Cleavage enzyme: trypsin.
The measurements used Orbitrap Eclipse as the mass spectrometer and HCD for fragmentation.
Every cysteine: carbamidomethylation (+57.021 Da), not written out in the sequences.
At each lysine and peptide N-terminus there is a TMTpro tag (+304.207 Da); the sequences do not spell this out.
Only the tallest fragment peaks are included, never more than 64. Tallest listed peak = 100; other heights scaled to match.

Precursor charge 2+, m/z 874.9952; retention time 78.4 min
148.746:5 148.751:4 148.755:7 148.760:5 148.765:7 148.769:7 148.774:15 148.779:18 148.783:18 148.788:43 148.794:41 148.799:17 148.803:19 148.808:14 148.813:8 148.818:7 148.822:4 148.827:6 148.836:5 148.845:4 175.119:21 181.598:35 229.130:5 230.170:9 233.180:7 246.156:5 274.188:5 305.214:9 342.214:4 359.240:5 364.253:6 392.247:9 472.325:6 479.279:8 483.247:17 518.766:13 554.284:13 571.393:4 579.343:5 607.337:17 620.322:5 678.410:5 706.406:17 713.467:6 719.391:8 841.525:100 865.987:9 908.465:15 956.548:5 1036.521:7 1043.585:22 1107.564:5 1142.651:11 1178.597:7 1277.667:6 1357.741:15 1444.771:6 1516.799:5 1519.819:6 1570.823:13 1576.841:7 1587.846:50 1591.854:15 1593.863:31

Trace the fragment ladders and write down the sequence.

Precursor record: m/z 874.9952 | charge 2+ | neutral mass 1747.976 Da.

Beginning at water plus a proton (19.018), read the y ions from the C-terminus:
y1 175.119: +156.101 = R
y2 246.156: +71.037 = A
y3 359.240: +113.084 = L/I
y4 472.325: +113.085 = L/I
y5 571.393: +99.068 = V
y7 713.467: +142.074 = a gap consistent with A + A
y? 841.525: +128.058 = possibly Q, or A + G (order not shown)
y? 956.548: +115.023 = D
y? 1043.585: +87.037 = S
y? 1142.651: +99.066 = V
y? 1357.741: +215.090 = possibly N + T, or Q + S (order not shown)
From: last y ion; to: whole peptide (MH+); difference: 391.24 = S with the terminal +304.21

The b series goes from the N-terminus, and its starting value is a proton (1.007):
b1 392.247: +391.240 = S with the terminal +304.21
b2 479.279: +87.032 = S
b3 607.337: +128.058 = Q
b4 706.406: +99.069 = V
b6 908.465: +202.059 = possibly A + M, or D + S (order not shown)
b? 1036.521: +128.056 = possibly Q, or A + G (order not shown)
b? 1107.564: +71.043 = A
b? 1178.597: +71.033 = A
b? 1277.667: +99.070 = V

Result: SSQVSD<gap 128.056>AAVLLAR, incomplete where a mass is shown. Leu and Ile weigh the same, so both are written L.

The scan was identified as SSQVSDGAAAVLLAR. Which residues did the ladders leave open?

GA accounts for the 128.056 gap (calc. 128.059).
The whole peptide comes to 1747.975 Da, against 1747.976 measured.

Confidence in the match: very strong, 99%
Assigned peaks: 841.53 (y9) | 1043.59 (y11) | 175.12 (y1) | 607.34 (b3) | 706.41 (b4) | 1357.74 (y14) | 908.47 (b6) | 1142.65 (y12) | 392.25 (b1) | 305.21 (intact tag) | 865.99 (precursor-H2O²⁺) | 479.28 (b2) | 1178.60 (b10) | 1036.52 (b8) | 713.47 (y7) | 1277.67 (b11) | 472.33 (y4) | 364.25 (a1) | 956.55 (y10) | 246.16 (y2) | 1107.56 (b9) | 359.24 (y3) | 579.34 (a3) | 678.41 (a4) | 229.13 (y2-NH3) | 571.39 (y5) | 342.21 (y3-NH3)